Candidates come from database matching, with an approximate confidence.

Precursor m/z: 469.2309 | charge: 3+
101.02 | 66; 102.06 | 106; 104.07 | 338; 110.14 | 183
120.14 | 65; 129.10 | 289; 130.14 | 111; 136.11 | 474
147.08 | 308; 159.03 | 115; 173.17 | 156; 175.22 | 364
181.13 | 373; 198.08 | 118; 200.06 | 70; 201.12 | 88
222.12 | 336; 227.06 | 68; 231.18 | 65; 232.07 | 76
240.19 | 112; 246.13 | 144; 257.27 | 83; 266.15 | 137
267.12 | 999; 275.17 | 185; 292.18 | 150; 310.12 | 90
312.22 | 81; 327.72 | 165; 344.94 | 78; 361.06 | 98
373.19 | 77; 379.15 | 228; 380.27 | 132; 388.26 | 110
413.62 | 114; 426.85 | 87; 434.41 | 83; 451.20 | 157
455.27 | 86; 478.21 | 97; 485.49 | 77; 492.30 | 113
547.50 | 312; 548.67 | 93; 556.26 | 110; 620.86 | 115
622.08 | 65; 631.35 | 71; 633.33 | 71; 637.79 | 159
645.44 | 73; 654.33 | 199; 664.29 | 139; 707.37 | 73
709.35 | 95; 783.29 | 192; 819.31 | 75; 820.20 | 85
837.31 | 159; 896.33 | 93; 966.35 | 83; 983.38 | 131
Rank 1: MYQSLEHELQK - 99%
Modified residues: none
Theoretical neutral mass: 1404.6708 Da
Mass error: +0.1 ppm
Share of listed intensity explained: 45%
Bond coverage: 9 of 10
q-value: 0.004
Order taken from the database: H7-E8
Fragment annotation:
* 104.07 = M immonium
* 110.14 = H immonium
* 129.10 = y(1)-H2O
* 136.11 = Y immonium
* 147.08 = y(1)
* 267.12 = a(2)
* 275.17 = y(2)
* 312.22 = b(5)²⁺
* 327.72 = y(5)²⁺
* 388.26 = y(3)
* 492.30 = y(8)²⁺
* 547.50 = y(9)-H2O²⁺
* 556.26 = y(9)²⁺
* 637.79 = y(10)²⁺
* 654.33 = y(5)
* 783.29 = y(6)
* 896.33 = y(7)
* 983.38 = y(8)

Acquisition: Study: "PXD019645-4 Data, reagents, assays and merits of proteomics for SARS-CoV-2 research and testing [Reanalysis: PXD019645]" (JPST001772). Proteins were proteolysed with trypsin. Spectrometer: Orbitrap Fusion Lumos. Fragment tolerance: 0.5 m/z.